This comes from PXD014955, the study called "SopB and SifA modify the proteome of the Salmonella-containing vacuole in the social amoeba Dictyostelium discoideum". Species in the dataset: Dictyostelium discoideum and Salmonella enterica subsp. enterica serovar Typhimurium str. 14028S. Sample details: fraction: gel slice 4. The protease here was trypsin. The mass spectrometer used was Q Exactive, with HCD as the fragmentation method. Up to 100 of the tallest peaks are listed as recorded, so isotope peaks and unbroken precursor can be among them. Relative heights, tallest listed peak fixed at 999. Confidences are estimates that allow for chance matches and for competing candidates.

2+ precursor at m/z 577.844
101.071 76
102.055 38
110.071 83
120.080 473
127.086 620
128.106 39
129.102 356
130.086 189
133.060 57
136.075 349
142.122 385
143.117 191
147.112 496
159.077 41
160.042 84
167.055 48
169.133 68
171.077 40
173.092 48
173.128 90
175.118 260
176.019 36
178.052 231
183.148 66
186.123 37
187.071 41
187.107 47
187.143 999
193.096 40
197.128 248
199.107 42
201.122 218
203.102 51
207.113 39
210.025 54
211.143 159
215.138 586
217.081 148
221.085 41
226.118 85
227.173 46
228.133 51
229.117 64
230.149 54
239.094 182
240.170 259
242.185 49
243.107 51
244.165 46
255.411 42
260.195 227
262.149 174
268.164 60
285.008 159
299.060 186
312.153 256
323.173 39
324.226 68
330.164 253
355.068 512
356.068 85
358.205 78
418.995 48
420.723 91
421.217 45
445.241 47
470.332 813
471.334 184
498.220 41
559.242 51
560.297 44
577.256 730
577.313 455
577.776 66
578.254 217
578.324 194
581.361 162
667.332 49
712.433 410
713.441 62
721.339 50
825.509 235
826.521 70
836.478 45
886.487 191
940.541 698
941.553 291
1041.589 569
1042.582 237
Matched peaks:
- y1, 147.11
- y2, 260.20
- y4, 470.33
- y6, 712.43
- y7, 825.51
- y8, 940.54
- y9, 1041.59
- b2, 215.14
- b3, 330.16
- y1-H2O, 129.10
- y1-NH3, 130.09
- y2-H2O, 242.19
- y5-NH3, 581.36
- b2-H2O, 197.13
- b3-H2O, 312.15
- b6-H2O, 667.33
- a2, 187.14
- internal PL-CO, 183.15
- internal DL-CO, 201.12
- internal PL, 211.14
- internal TD, 217.08
- internal QP, 226.12
- internal LL, 227.17
- internal LN, 228.13
- internal DL, 229.12
- internal NQ, 243.11
- internal PLL, 324.23
- imm. Q, 101.07
- y4 isotope, 471.33
- y6 isotope, 713.44
Proposed sequence: ITDLNQPLLK [99%]
PTMs: none
Molecular formula: C52H91N13O16
Calculated monoisotopic mass: 1153.6707 Da
Matched intensity: 48%
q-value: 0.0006
Protein match: Argonaut-like protein (agnA, Q7KWS3)
Location: 490-499